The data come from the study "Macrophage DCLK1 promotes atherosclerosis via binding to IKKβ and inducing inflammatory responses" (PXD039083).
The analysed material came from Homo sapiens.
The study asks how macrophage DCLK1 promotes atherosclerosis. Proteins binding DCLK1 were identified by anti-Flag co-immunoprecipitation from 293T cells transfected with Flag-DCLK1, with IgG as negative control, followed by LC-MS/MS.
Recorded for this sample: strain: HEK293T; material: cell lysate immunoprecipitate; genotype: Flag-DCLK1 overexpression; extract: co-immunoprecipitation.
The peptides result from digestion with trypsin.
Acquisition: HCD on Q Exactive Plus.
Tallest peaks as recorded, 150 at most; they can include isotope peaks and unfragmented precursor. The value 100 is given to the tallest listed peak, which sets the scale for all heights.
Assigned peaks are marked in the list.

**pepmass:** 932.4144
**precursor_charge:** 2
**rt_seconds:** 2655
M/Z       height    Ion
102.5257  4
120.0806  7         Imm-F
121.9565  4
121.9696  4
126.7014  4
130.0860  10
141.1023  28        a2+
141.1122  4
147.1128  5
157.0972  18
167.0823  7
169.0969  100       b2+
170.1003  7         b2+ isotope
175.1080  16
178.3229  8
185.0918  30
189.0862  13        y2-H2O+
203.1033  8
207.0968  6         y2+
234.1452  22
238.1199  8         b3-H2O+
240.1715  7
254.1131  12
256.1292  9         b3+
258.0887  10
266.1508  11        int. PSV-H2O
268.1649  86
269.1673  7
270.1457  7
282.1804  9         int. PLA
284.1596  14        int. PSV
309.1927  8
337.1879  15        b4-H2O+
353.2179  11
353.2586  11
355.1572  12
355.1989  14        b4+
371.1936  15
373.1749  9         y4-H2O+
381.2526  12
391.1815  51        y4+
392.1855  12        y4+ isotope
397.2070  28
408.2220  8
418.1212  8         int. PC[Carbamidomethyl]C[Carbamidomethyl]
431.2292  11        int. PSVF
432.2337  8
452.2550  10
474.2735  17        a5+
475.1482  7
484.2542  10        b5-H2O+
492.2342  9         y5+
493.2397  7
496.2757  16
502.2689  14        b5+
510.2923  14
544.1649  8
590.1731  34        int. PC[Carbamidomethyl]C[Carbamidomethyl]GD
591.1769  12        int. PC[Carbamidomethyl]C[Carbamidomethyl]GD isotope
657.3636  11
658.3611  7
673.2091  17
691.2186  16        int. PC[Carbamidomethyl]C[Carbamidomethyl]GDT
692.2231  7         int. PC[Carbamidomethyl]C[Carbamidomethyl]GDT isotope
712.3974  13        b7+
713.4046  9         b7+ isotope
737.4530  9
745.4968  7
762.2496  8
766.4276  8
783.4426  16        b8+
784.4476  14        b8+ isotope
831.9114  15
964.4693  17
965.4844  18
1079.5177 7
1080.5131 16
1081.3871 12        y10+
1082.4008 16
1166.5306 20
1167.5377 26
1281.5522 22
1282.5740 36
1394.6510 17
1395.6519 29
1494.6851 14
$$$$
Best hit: APSVFPLAPC[Carbamidomethyl]C[Carbamidomethyl]GDTPSST
Chance of being right: 99%
Other candidates: nothing close
Mods: carbamidomethylation on C10 and carbamidomethylation on C11 | Calculated mass: 1862.8179 Da | Mass error: -2.0 ppm | Share of listed intensity explained: 40% | Cleavages seen: 9 of 17 | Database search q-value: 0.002 | Measured neutral mass: 1862.814 Da | Cleavage: one end was not made by the enzyme